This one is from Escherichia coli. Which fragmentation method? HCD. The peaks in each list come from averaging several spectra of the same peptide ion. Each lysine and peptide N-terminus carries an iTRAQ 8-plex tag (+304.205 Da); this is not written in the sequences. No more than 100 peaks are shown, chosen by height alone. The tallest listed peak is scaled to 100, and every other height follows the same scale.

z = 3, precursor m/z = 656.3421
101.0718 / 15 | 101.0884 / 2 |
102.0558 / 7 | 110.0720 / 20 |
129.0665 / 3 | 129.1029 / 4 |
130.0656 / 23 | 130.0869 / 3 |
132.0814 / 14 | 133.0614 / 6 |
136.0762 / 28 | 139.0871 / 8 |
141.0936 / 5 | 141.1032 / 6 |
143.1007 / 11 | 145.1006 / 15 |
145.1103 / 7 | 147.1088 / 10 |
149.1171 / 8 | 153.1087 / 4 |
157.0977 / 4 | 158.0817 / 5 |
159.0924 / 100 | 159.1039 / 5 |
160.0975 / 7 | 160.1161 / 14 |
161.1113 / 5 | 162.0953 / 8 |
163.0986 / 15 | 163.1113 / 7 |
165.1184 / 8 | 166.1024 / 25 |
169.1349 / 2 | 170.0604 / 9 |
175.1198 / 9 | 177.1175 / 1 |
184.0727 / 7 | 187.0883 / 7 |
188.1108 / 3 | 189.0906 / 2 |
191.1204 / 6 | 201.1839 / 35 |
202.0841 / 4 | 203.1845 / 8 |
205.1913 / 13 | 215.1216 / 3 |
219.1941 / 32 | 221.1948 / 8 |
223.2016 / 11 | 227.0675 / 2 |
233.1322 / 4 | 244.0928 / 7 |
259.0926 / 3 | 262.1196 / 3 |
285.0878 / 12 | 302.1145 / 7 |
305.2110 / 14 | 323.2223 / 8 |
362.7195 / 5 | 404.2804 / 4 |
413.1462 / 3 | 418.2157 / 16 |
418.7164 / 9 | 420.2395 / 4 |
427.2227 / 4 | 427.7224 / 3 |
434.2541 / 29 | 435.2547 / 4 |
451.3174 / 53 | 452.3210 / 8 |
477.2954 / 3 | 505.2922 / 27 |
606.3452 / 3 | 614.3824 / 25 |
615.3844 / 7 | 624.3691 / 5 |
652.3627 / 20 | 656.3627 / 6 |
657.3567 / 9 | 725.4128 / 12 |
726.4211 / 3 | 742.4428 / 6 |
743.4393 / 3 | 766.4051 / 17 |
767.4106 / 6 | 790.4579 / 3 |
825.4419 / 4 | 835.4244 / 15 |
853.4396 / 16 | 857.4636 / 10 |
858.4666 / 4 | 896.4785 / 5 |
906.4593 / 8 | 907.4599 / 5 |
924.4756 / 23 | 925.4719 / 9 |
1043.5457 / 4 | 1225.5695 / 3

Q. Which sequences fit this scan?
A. EAFNSAWDQYK (confident, 99%)

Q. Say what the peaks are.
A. [(101.0718, "Q immonium"), (102.0558, "E immonium"), (136.0762, "Y immonium"), (159.0924, "W immonium"), (160.0975, "W immonium isotope"), (184.0727, "internal NS-18"), (202.0841, "internal NS"), (244.0928, "internal DQ"), (262.1196, "internal FN"), (302.1145, "internal WD"), (305.2110, "whole tag"), (420.2395, "y4-18^2+"), (434.2541, "b1"), (435.2547, "b1 isotope"), (451.3174, "y1"), (452.3210, "y1 isotope"), (477.2954, "a2"), (505.2922, "b2"), (614.3824, "y2"), (615.3844, "y2 isotope"), (624.3691, "a3"), (652.3627, "b3"), (725.4128, "y3-17"), (726.4211, "y3-17 isotope"), (742.4428, "y3"), (743.4393, "y3 isotope"), (766.4051, "b4"), (767.4106, "b4 isotope"), (825.4419, "a5"), (835.4244, "b5-18"), (853.4396, "b5"), (857.4636, "y4"), (858.4666, "y4 isotope"), (896.4785, "a6"), (906.4593, "b6-18"), (907.4599, "b6-18 isotope"), (924.4756, "b6"), (925.4719, "b6 isotope"), (1043.5457, "y5"), (1225.5695, "b8")]

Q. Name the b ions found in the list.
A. b1, b2, b3, b4, b5, b6 and b8.